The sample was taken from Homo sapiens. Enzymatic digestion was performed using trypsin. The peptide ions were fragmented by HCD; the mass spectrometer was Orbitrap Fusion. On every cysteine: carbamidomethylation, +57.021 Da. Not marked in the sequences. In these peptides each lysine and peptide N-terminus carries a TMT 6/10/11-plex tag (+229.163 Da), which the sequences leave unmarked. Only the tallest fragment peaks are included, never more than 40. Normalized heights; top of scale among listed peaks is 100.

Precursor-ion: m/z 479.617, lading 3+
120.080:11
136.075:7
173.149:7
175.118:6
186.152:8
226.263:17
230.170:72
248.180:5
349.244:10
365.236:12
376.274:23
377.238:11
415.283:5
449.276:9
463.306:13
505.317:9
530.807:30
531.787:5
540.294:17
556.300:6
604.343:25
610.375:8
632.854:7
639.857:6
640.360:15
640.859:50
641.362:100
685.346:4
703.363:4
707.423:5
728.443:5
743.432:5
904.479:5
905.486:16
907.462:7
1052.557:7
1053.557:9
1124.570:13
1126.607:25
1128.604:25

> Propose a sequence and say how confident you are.
FYKHLDR [strong]

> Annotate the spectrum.
imm(F)	120.080
imm(Y)	136.075
y1	175.118
whole tag	230.170
a1	349.244
b1	377.238
b3 2+	449.276
y6 2+	530.807
b2	540.294

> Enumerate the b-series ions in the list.
b1, b2 and b3.

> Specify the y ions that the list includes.
y1 and y6.